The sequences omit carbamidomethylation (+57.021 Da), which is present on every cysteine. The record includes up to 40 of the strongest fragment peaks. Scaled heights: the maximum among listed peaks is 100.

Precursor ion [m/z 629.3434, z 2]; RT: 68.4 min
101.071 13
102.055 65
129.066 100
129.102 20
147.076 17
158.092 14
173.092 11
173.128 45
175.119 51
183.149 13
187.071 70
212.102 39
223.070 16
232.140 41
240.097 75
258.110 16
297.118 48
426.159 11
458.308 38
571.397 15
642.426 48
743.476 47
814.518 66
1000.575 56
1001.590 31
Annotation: 175.119 (y1); 232.140 (y2); 458.308 (y4); 571.397 (y5); 642.426 (y6); 743.476 (y7); 814.518 (y8); 1000.575 (y10); 258.110 (b2); 158.092 (y1-NH3); 240.097 (b2-H2O); 297.118 (b3-H2O); 426.159 (b4-H2O); 102.055 (a1); 173.092 (int AT); 187.071 (int GE); 101.071 (immonium Q)
Peptide: EQGEATALLLGR (confidence 99%)
Formula: C53H92N16O19 | Theoretical neutral mass: 1256.6725 Da | Precursor mass error: -0.2 ppm | Cleavages seen: 8 of 11 | Order not fixed by the main ion series: E1-Q2, G3-E4

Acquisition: Source organism: Microbacterium sp. LEw-1055. Digestion of the proteins employed trypsin. Instrument used: Q Exactive HF.